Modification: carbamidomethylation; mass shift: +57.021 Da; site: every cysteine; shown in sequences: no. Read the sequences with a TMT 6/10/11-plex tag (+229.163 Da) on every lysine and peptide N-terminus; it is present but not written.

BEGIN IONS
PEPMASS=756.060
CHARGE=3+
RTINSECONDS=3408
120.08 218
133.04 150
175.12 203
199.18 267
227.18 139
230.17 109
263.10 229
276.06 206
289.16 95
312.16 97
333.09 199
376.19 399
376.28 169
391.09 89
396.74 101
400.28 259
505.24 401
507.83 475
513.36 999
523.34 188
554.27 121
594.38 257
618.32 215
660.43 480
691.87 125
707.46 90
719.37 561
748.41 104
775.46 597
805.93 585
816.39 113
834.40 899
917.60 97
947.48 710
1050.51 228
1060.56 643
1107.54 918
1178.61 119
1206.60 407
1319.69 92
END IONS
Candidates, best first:
* GLIFDCDGVLLDTLESNR	99%
Molecular formula: C95[13C]4H161N24[15N]O33S | Explained intensity: 80% | From protein: phosphoglycolate phosphatase (DQK91_12025, A0A6P1ZIB3) | Position in protein: 23-40 | Precursor neutral mass: 2265.158 Da
Fragment assignments: {"175.12": "y1 +R", "289.16": "y2 +N", "376.19": "y3 +S", "505.24": "y4 +E", "618.32": "y5 +L", "719.37": "y6 +T", "834.40": "y7 +D", "947.48": "y8 +L", "1060.56": "y9 +L", "400.28": "b2 +GL", "513.36": "b3 +I", "660.43": "b4 +F", "775.46": "b5 +D", "1050.51": "b7 +CD", "1107.54": "b8 +G", "1206.60": "b9 +V", "1319.69": "b10 +L", "816.39": "y7-H2O", "1178.61": "a9", "199.18": "int. LI-CO", "227.18": "int. LI", "263.10": "int. FD", "276.06": "int. DC", "333.09": "int. CDG", "391.09": "int. DCD", "120.08": "imm F", "133.04": "imm C(cam)", "230.17": "intact tag"}

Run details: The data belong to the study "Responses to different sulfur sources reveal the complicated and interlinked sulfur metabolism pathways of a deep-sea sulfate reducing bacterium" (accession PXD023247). Sample: Oceanidesulfovibrio marinus. Recorded for this sample: run type: fraction series; strain: CS1; material: cells. The protease used was trypsin. Run on Q Exactive Plus, fragmented with HCD.